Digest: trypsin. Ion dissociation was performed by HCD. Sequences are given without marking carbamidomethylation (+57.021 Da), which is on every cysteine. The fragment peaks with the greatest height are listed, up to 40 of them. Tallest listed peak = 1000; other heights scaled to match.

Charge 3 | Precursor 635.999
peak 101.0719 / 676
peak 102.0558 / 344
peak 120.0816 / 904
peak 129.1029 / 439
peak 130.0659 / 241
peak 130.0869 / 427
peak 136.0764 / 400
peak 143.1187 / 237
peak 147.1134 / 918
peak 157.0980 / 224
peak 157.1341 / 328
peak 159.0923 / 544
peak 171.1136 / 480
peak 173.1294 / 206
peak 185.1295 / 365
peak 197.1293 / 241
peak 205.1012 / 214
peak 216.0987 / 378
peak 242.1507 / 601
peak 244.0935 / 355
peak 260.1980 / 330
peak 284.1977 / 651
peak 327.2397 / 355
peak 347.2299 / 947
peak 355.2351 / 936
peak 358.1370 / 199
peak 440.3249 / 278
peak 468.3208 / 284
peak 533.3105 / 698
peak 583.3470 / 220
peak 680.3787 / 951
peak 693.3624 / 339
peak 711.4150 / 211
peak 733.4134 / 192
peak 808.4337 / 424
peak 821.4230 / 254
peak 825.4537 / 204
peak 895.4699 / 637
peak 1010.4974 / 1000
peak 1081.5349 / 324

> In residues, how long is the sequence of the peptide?
17 residues.

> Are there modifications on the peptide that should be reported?
Negative.

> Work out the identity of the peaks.
y1 +K at 147.1134; y2 +L at 260.1980; y3 +S at 347.2299; y4 +W at 533.3105; y5 +F at 680.3787; y6 +Q at 808.4337; y7 +S at 895.4699; y8 +D at 1010.4974; y9 +A at 1081.5349; b2 +LG at 171.1136; b3 +L at 284.1977; b4 +A at 355.2351; b5 +L at 468.3208; b6 +D at 583.3470; b8 +QN at 825.4537; y1-H2O at 129.1029; y1-NH3 at 130.0869; a2 at 143.1187; a4 at 327.2397; a5 at 440.3249; int LA-CO at 157.1341; int LA at 185.1295; int SQ at 216.0987; int GLA at 242.1507; int DQ at 244.0935; int DQN at 358.1370; imm. Q at 101.0719; imm. F at 120.0816; imm. W at 159.0923

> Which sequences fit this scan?
LGLALDQNADSQFWSLK
Match confidence: very high, 99%

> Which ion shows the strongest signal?
What appears at m/z 1010.4974 is y8, namely the last 8 residues (DSQFWSLK), charge 1+.

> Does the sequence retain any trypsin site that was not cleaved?
Zero missed sites.

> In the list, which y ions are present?
y1, y2, y3, y4, y5, y6, y7, y8 and y9.

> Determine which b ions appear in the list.
b2, b3, b4, b5, b6 and b8.